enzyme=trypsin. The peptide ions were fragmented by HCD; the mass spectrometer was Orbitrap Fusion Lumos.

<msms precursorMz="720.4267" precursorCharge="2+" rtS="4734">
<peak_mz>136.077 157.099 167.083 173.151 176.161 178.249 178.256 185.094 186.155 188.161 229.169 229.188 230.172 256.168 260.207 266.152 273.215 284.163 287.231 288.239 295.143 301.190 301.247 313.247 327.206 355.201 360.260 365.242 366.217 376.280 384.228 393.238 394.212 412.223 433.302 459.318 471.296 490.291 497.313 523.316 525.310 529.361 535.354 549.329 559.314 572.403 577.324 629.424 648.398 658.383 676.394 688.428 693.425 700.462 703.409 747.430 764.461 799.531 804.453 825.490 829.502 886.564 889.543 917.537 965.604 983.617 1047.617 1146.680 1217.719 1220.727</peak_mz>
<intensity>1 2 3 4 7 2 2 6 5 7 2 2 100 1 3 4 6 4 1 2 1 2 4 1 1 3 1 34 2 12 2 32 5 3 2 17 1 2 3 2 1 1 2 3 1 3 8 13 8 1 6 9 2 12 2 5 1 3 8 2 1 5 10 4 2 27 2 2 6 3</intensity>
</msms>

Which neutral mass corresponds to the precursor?
The neutral mass is 1438.839 Da, from (m/z − 1.00728) × 2.

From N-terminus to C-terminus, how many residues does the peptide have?
9 residues in total.

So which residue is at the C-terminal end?
Lysine, written K.

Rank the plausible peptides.
(+229.16)-YPSVAGIM(+15.99)K(+229.16) - 0.99

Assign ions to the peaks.
imm(Y) 136.077
cleaved tag 230.172
internal PSV-H2O 266.152
internal PSV 284.163
internal PSVA 355.201
a1 365.242
y1 376.280
b1 393.238
internal PSVAG 412.223
y2-CH4SO 459.318
b2 490.291
y2 523.316
internal PSVAGI 525.310
a3 549.329
b3-H2O 559.314
y3-CH4SO 572.403
b3 577.324
y4-CH4SO 629.424
a4 648.398
b4-H2O 658.383
b4 676.394
precursor-CH4SO^2+ 688.428
y4 693.425
y5-CH4SO 700.462
b5 747.430
y5 764.461
y6-CH4SO 799.531
b6 804.453
y7-CH4SO 886.564
a7 889.543
b7 917.537
y8-CH4SO 983.617
y8 1047.617

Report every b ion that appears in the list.
b1, b2, b3, b4, b5, b6 and b7.

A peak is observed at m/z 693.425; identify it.
The ion y4 accounts for m/z 693.425: the last 4 residues (GIMK), charge 1+.

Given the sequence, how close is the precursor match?
The computed m/z is 720.4203; the error is therefore +8.9 ppm.